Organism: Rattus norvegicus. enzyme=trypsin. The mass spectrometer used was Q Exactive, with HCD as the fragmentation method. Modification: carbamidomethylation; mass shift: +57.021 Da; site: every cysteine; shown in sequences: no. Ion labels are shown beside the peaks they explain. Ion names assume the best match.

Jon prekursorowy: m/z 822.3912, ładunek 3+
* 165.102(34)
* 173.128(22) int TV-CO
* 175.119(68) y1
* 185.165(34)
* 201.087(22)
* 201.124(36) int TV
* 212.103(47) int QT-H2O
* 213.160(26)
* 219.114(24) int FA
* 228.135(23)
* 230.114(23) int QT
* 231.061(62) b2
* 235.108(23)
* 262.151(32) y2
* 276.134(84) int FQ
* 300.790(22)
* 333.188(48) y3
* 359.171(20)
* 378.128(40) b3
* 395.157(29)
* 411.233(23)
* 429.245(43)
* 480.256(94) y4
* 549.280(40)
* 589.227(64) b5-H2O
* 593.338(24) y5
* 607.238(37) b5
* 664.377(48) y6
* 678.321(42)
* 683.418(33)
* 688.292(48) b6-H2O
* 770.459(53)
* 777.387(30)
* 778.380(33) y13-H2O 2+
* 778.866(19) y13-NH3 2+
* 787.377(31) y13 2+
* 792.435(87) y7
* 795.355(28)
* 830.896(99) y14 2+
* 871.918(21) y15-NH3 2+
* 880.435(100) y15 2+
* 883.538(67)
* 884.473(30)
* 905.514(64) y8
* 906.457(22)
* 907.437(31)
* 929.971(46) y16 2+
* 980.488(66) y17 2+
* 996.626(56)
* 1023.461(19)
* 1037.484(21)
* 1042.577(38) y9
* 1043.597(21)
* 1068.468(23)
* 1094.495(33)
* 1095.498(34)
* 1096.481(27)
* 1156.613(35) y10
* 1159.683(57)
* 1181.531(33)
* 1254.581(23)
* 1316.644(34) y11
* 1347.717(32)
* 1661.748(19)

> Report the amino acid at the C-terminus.
Arginine (R).

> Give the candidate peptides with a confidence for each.
DDFQTVVSEQCNHLQAIFASR (confidence 99%)
Probably mixed in: VICVEGDSAFGFSGMEVETICR [z=3] - 213.160 [b2]; 549.280 [y4]; 678.321 [y5]; 777.387 [y6]; 1094.495 [y9]; 1181.531 [y10]